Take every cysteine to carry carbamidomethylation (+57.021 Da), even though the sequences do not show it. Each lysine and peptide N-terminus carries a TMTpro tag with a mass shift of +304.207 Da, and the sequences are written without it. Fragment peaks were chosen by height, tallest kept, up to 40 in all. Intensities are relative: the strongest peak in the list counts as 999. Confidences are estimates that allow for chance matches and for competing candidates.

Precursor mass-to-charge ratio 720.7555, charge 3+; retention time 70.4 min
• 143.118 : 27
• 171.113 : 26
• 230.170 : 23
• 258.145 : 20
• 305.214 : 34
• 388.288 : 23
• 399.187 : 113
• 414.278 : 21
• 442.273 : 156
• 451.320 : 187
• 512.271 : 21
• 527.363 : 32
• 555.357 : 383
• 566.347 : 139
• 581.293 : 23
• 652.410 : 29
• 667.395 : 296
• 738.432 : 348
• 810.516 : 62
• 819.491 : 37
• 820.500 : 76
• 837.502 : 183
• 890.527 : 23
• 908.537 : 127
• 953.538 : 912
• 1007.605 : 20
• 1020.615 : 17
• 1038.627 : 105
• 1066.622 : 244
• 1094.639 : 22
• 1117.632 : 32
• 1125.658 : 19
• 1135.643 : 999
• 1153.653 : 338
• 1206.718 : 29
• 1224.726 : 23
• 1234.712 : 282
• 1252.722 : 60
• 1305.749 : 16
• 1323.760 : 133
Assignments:
m/z 451.320: y1 +K
m/z 566.347: y2 +D
m/z 667.395: y3 +T
m/z 738.432: y4 +A
m/z 837.502: y5 +V
m/z 908.537: y6 +A
m/z 1007.605: y7 +V
m/z 1094.639: y8 +S
m/z 442.273: b1 +H
m/z 555.357: b2 +L
m/z 652.410: b3 +P
m/z 953.538: b6 +SVD
m/z 1066.622: b7 +I
m/z 1153.653: b8 +S
m/z 1252.722: b9 +V
m/z 1323.760: b10 +A
m/z 819.491: y5-H2O
m/z 890.527: y6-H2O
m/z 820.500: b5-H2O
m/z 1135.643: b8-H2O
m/z 1234.712: b9-H2O
m/z 1305.749: b10-H2O
m/z 414.278: a1
m/z 527.363: a2
m/z 1038.627: a7
m/z 1125.658: a8
m/z 1224.726: a9
m/z 143.118: int(VA-CO)
m/z 171.113: int(VA)
m/z 258.145: int(SVA)
m/z 399.187: int(PSVD)
m/z 512.271: int(PSVDI)
m/z 305.214: tag ion
Proposed sequence: HLPSVDISVAVATDK
ID confidence: confident
PTMs: only the fixed ones
Monoisotopic mass: 2159.2447 Da
Precursor error: -0.0 ppm
Intensity explained: 96%
Bond coverage: 12 of 14
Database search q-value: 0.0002
Order not shown by the fragments: S4-D6

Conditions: In terms of species, the sample is from Rattus norvegicus. Sample conditions: material: hippocampus; time: aged (70 weeks old at start); tmt mix: ethanol gavage and water gavage rats; fraction: 6. The proteins were cleaved with trypsin. Source instrument: Q Exactive HF.